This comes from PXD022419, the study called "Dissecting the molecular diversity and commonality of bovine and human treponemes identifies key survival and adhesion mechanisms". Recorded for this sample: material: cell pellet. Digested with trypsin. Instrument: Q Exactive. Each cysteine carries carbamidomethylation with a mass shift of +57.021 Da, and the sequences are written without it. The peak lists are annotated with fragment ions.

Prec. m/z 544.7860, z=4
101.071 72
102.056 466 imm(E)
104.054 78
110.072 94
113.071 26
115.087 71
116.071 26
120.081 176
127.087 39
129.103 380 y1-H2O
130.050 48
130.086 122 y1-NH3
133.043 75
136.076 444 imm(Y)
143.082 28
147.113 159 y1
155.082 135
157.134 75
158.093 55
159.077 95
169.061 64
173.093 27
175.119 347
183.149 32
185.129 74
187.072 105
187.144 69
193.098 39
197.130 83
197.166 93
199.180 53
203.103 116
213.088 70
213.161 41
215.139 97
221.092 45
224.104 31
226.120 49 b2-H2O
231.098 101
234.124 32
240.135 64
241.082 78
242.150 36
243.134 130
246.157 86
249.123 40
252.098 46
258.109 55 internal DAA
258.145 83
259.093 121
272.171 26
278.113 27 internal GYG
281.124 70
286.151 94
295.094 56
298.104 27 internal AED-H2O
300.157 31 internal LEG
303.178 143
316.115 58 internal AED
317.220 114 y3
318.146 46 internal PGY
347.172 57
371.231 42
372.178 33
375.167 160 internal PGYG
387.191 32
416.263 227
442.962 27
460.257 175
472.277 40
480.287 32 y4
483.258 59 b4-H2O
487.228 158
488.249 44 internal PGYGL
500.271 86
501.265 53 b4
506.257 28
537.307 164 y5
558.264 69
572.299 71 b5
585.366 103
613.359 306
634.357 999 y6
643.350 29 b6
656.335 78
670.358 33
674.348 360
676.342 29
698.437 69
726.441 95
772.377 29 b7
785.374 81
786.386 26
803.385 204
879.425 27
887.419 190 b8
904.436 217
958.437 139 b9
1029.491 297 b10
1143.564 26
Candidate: KDKEAAEDAALEGTLPGYGLK
Confidence in the match: 99%
Modifications: none | Formula: C95H154N24O34 | Precursor error: +4.1 ppm | Matched intensity: 40% | Bond coverage: 12 of 20 | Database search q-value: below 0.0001 | Order not fixed by the main ion series: K1-E4, L11-L15, G19-L20
Likely interfering peptide: KEELLLTEEELQR (3+), giving y1 at 175.119, b2 at 258.145, y2 at 303.178, b3 at 387.191, y3 at 416.263, b4 at 500.271, b5 at 613.359, y5 at 674.348, b6 at 726.441, y7 at 904.436